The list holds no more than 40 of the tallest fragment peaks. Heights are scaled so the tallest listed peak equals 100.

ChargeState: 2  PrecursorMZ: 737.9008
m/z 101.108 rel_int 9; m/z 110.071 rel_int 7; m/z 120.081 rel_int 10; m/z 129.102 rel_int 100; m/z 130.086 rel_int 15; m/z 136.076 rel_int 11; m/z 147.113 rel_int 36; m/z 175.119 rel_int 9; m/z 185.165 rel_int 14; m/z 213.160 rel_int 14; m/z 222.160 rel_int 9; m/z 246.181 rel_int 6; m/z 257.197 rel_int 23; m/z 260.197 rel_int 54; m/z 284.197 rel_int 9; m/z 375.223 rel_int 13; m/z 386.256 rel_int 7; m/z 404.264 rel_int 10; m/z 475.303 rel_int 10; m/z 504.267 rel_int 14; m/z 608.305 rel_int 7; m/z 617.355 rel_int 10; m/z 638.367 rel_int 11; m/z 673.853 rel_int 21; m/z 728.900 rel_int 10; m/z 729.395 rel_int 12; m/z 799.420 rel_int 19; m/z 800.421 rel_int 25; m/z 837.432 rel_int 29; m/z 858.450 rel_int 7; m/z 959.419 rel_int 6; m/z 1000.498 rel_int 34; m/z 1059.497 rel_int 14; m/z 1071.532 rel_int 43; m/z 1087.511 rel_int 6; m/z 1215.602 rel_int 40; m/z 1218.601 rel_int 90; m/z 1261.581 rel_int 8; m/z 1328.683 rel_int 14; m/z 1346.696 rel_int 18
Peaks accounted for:
y1: 147.113
y2: 260.197
y3: 375.223
y4: 504.267
y5: 617.355
y7: 837.432
y8: 1000.498
y9: 1071.532
y10: 1218.601
y11: 1346.696
y11++: 673.853
b2: 257.197
b3: 404.264
b4: 475.303
b5: 638.367
b7: 858.450
b10: 1215.602
b10++: 608.305
b11: 1328.683
y1-H2O: 129.102
y1-NH3: 130.086
b3-H2O: 386.256
a1: 101.108
precursor-H2O++: 728.900
imm. F: 120.081
imm. Y: 136.076
precursor-H2O++ M+1: 729.395
Suggested sequence: KKFAYGYIEDLK (high)
Modified residues: none; Mass error: +0.2 ppm; Intensity explained: 82%; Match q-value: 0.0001; Species: Homo sapiens; Order taken from the database: G6-Y7

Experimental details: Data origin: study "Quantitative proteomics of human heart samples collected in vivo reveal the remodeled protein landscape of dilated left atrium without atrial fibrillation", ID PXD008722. The sample under study is from Homo sapiens. Deep label-free proteomics of cardiac biopsies taken during mitral valve surgery from patients with mitral valve regurgitation and dilated left atrium but no atrial fibrillation, comparing right atrium, left atrium and left ventricle. These runs cover only right atrial biopsies from three individuals, each pre-fractionated into 12 high-pH fractions. The sample: material: right atrium biopsy; clinical group: mitral valve regurgitation; fraction: 8. Digestion: trypsin. Spectra were acquired by HCD fragmentation; the instrument was Q Exactive.